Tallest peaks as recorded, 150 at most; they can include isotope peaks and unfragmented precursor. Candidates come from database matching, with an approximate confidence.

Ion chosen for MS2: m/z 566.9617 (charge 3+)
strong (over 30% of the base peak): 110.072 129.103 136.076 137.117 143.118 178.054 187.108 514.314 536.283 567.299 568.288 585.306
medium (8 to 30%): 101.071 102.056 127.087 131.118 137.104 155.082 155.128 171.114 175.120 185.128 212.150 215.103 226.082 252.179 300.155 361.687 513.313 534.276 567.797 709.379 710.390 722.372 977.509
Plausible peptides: {"VAEAHENIIHGSGATGK(+8)": 0.90}
PTMs: a heavy SILAC label on K17
Chemical formula: C65[13C]6H115N21[15N]2O25
Monoisotopic mass: 1697.8576 Da
Share of listed intensity explained: 40%
Protein: Quinone oxidoreductase (CRYZ, Q08257)
Location: 308-324
Precursor neutral mass: 1697.863 Da
Stretches of unproven order: V1-A2, A4-I9, G11-T15
Peak labels:
  102.056 Imm-E
  110.072 Imm-H
  137.117 y1-H2O
  143.118 a2
  155.128 y1
  171.114 b2
  212.150 y2
  300.155 b3
  361.687 y8^2+
  585.306 y7
  722.372 y8
  977.509 b9

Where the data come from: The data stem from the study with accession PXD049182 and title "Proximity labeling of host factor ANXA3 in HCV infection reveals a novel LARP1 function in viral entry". The proteins were cleaved with trypsin. The mass spectrometer used was Q Exactive, with HCD as the fragmentation method.